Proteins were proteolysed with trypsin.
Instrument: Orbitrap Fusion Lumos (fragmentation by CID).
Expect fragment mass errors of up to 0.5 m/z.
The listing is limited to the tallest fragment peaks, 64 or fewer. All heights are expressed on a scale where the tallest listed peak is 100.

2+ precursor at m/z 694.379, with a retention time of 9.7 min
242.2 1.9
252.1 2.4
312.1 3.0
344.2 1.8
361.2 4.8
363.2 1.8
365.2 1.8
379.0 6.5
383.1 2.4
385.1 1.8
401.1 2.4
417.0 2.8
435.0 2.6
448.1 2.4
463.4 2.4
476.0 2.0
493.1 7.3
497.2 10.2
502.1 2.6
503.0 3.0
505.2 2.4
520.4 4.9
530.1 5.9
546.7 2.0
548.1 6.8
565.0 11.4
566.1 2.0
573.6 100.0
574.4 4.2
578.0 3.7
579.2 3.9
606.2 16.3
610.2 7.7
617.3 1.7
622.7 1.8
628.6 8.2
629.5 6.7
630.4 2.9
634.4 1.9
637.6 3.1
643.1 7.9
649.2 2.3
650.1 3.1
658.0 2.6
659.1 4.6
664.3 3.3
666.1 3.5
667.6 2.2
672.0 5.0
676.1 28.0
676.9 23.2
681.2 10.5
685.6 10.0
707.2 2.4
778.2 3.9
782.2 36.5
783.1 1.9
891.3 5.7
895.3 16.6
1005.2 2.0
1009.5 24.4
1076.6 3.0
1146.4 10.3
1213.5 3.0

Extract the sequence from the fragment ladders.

The precursor is at m/z 694.379, its charge is 2+, and its neutral mass is 1386.743 Da.

y series | from C-terminus | start H2O + H+ (19.018):
y2 312.1: +293.1 = a gap that may be H + R (this step gives no order)
y3 383.1: +71.0 = A
y4 497.2: +114.1 = N
y5 610.2: +113.0 = L/I
y6 681.2: +71.0 = A
y7 782.2: +101.0 = T
y8 895.3: +113.1 = L/I
y9 1009.5: +114.2 = N
y10 1146.4: +136.9 = H
MH+ exceeds the last y ion by 241.4, corresponding to a gap that may be K/Q + L/I (this step gives no order)

b series, read from the N-terminus, beginning at a proton (1.007):
b 379.0: +378.0 = an open gap
b 493.1: +114.1 = N
b 606.2: +113.1 = L/I
b 707.2: +101.0 = T
b 778.2: +71.0 = A
b 891.3: +113.1 = L/I
b 1076.6: +185.3 = a gap that may be A + N, or G + K/Q (this step gives no order)
b 1213.5: +136.9 = H
From the final b ion to the whole peptide (MH+ minus water): 156.2 = R

The steps fix <gap 241.4>HNLTALNAHR, where a mass stands for residues that they leave open. Each L may be isoleucine.

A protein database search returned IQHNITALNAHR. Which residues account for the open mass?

IQ weighs 241.143, for the gap of 241.4.
Whole peptide: calculated 1386.748 Da, measured 1386.743.

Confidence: 99%
Marked peaks:
312.1,y2
383.1,y3
497.2,y4
610.2,y5
681.2,y6
782.2,y7
895.3,y8
1009.5,y9
505.2,y9^2+
1146.4,y10
573.6,y10^2+
379.0,b3
493.1,b4
606.2,b5
707.2,b6
778.2,b7
891.3,b8
1076.6,b10
1213.5,b11
664.3,y6-NH3
628.6,y11-H2O^2+
361.2,b3-H2O
783.1,y7 M+1